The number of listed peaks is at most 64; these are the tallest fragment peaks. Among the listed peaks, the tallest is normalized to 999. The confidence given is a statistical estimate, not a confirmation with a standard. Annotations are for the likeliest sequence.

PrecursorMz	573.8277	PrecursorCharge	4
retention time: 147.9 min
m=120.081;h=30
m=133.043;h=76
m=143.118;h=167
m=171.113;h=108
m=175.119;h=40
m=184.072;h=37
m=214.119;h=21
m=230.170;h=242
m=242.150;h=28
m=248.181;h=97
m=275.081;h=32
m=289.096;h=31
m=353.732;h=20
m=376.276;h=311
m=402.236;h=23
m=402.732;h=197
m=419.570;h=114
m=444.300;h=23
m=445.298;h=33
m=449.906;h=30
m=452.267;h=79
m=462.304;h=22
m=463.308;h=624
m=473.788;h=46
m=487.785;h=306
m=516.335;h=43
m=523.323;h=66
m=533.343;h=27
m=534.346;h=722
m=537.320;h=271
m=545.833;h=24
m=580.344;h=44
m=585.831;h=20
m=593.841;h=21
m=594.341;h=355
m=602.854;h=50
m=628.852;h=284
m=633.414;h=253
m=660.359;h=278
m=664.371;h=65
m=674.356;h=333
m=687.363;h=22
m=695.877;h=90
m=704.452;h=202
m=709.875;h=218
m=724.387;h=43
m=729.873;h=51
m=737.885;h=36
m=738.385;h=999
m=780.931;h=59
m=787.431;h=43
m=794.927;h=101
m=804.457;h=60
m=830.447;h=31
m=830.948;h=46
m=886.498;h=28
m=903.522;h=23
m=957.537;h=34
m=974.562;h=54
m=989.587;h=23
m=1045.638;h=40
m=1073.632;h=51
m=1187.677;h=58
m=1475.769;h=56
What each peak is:
120.08	F immonium
133.04	C(cam) immonium
143.12	int. VA-CO
171.11	int. VA
214.12	int. VN
230.17	cleaved tag
242.15	int. AGI
275.08	int. NC[Carbamidomethyl]
289.10	int. C[Carbamidomethyl]AG
376.28	y1
402.73	b5++
445.30	y2-H2O
452.27	b6++
463.31	y2
487.79	b7++
516.34	y3-H2O
534.35	y3
537.32	b8++
585.83	b9-NH3++
594.34	b9++
633.41	y4
674.36	b10++
704.45	y5
709.88	b11++
729.87	b12-NH3++
738.39	b12++
787.43	b5-NH3
794.93	b13++
804.46	b5
830.45	b14++
830.95	b14++ 13C
886.50	b6-NH3
903.52	b6
957.54	b7-NH3
974.56	b7
1045.64	a8
1073.63	b8
1187.68	b9
1475.77	b12
Possible sequences:
1) [TMT6plex]-FGRVDVAVNC[Carbamidomethyl]AGIAVASK[TMT6plex] - near certain, 99%
Chemical formula: C95[13C]8H172N26[15N]2O28S; Theoretical neutral mass: 2291.2826 Da; Precursor error: -0.4 ppm; Cleavages seen: 13 of 17; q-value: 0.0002; Residues the ladder does not order: F1-D5

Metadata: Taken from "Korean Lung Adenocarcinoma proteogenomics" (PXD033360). The origin of the sample is Homo sapiens. Sample conditions: material: lung tissue; clinical group: never-smoker lung adenocarcinoma without EGFR or ALK alteration; extract: tryptic peptides, high-pH reversed-phase fraction, global proteome; fraction: 19. The protease used was trypsin. Recorded with HCD fragmentation (instrument: Q Exactive).